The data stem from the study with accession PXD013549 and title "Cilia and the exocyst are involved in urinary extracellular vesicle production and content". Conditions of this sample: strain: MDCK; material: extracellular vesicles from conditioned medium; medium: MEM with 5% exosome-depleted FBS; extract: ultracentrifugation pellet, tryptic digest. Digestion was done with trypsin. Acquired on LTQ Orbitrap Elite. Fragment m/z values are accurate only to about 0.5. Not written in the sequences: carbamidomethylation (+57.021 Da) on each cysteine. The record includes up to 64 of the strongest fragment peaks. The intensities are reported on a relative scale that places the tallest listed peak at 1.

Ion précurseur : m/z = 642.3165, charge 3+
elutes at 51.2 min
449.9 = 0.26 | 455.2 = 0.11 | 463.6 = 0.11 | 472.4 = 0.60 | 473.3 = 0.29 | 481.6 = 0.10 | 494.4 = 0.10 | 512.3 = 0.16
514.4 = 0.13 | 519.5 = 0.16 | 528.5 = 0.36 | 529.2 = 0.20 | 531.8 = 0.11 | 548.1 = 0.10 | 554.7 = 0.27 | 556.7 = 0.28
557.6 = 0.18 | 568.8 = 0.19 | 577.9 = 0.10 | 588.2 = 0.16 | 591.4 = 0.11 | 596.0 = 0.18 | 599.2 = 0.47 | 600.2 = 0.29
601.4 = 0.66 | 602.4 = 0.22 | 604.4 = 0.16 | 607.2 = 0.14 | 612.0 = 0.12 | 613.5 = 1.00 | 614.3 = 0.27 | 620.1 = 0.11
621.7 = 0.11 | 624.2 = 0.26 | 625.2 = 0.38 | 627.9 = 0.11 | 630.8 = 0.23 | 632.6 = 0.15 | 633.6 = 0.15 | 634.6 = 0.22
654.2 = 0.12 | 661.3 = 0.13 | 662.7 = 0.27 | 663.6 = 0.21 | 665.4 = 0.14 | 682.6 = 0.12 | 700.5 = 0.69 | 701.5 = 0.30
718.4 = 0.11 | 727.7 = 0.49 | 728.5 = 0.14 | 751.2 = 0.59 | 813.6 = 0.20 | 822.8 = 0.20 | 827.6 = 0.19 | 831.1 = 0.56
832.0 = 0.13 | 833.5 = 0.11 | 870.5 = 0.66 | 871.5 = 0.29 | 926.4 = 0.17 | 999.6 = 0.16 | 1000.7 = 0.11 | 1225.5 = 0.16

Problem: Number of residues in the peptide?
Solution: Number of residues: 16.

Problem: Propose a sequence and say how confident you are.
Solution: YTCHVQHEGLVEPVTR [99%]

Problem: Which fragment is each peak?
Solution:
y4+	472.4
b8++	528.5
b9++	556.7
y10++	568.8
y5+	601.4
y5+ M+1	602.4
b10++	613.5
b5+	661.3
y12++	682.6
y6+	700.5
y6+ M+1	701.5
b12++	727.7
y13++	751.2
y7+	813.6
y14++	831.1
y8+	870.5
y8+ M+1	871.5
b7+	926.4
y9+	999.6
y9+ M+1	1000.7
b10+	1225.5

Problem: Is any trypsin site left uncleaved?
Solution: No.

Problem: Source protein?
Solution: MHC class I DLA-12 (O46880), residues 278 to 293 (shared; other genes: 2).